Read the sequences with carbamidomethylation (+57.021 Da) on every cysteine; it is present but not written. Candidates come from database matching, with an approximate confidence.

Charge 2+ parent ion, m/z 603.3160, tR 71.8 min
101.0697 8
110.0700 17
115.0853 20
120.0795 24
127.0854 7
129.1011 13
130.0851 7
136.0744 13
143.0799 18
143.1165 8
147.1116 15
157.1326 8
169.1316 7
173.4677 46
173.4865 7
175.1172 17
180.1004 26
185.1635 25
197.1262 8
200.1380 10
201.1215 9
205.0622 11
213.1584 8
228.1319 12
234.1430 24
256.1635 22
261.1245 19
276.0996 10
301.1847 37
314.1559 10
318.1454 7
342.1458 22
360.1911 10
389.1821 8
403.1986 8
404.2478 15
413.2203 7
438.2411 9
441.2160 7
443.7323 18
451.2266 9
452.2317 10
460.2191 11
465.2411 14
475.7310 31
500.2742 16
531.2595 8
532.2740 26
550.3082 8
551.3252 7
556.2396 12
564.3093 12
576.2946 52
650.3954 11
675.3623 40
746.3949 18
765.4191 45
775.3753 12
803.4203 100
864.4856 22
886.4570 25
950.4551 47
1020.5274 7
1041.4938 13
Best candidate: (+43.01)-VIM(+15.99)GAVGDAVSK 80%
Neutral mass: 1204.617 Da
Matched peaks:
* 115.0853 = a1
* 129.1011 = y1-H2O
* 130.0851 = y1-NH3
* 143.0799 = b1
* 147.1116 = y1
* 205.0622 = internal M(+15.99)G
* 228.1319 = internal GAV
* 234.1430 = y2
* 256.1635 = b2
* 261.1245 = internal IM(+15.99)
* 276.0996 = internal M(+15.99)GA
* 318.1454 = internal IM(+15.99)G
* 389.1821 = internal IM(+15.99)GA
* 403.1986 = b3
* 404.2478 = y4
* 443.7323 = y10-CH4SO++
* 460.2191 = b4
* 475.7310 = y10++
* 500.2742 = y11-CH4SO++
* 531.2595 = b5
* 532.2740 = y11++
* 576.2946 = y6
* 675.3623 = y7
* 746.3949 = y8
* 803.4203 = y9
* 886.4570 = y10-CH4SO
* 950.4551 = y10
* 1041.4938 = b11-H2O

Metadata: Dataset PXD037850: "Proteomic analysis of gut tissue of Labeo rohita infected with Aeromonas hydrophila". organism=Labeo rohita. The digest was prepared with trypsin. For these measurements the instrument was Orbitrap Fusion and fragmentation was done by HCD.